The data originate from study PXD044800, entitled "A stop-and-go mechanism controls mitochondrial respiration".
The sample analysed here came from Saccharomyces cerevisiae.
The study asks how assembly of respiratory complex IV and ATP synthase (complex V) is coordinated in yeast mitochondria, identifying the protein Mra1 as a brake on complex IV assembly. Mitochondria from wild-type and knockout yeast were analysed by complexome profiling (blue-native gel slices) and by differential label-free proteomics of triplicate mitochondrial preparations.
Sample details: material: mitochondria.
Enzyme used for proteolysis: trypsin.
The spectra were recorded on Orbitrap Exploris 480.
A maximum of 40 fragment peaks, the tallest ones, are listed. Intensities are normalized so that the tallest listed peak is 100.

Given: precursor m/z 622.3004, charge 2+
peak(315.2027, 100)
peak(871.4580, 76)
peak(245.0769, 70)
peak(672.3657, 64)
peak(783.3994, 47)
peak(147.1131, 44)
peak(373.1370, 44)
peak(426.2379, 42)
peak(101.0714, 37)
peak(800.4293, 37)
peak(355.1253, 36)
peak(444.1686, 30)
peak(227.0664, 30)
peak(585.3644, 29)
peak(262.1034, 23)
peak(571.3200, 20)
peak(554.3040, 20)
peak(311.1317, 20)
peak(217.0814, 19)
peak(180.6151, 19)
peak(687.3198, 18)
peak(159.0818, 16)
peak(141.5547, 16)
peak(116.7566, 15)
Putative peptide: [Formyl]-SEQAQTQQPAK
Est. probability: 0.85
Mods: formylation on the N-terminus
Elemental formula: C50H82N16O21
Calculated monoisotopic mass: 1242.5840 Da
Error: +1.8 ppm
Share of listed intensity explained: 82%
Backbone bonds with an ion: 7 of 10
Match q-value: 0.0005
Neutral mass: 1242.586 Da
Order taken from the database: S1-E2, P9-A10
Peak annotations:
147.1131: y1
315.2027: y3
571.3200: y5
672.3657: y6
800.4293: y7
871.4580: y8
245.0769: b2
373.1370: b3
444.1686: b4
426.2379: y4-17
554.3040: y5-17
783.3994: y7-17
227.0664: b2-18
355.1253: b3-18
217.0814: a2
101.0714: Imm-Q